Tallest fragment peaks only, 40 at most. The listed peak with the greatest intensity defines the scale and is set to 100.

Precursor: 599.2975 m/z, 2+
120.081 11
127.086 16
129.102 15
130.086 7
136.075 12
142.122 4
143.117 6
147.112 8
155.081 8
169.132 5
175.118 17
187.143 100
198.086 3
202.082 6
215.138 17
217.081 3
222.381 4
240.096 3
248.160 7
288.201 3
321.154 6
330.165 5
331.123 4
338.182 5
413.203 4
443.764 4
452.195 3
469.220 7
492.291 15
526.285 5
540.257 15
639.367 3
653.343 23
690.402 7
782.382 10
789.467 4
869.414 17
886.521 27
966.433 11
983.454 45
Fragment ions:
- 136.075: immonium Y
- 175.118: y1
- 187.143: a2
- 202.082: internal-NS
- 215.138: b2
- 217.081: internal-SE
- 321.154: y2-NH3
- 330.165: internal-SEL
- 331.123: internal-NSE
- 338.182: y2
- 452.195: y3-NH3
- 469.220: y3
- 540.257: y4
- 653.343: y5
- 782.382: y6
- 869.414: y7
- 966.433: y8-NH3
- 983.454: y8
Rank 1: TLNSELAMYR [99%]
Molecular formula: C51H84N14O17S
Error: -4.6 ppm
Explained intensity: 64%
Source protein: Centrosomal protein CCDC61 (Ccdc61, Q3UJV1)
Location: 269-278
Organism: Mus musculus
Observed mass: 1196.580 Da

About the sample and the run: Sample: Mus musculus. Recorded for this sample: material: male germ cells; fraction: fraction 2. Protease used: trypsin. Which instrument and fragmentation? Q Exactive HF and HCD.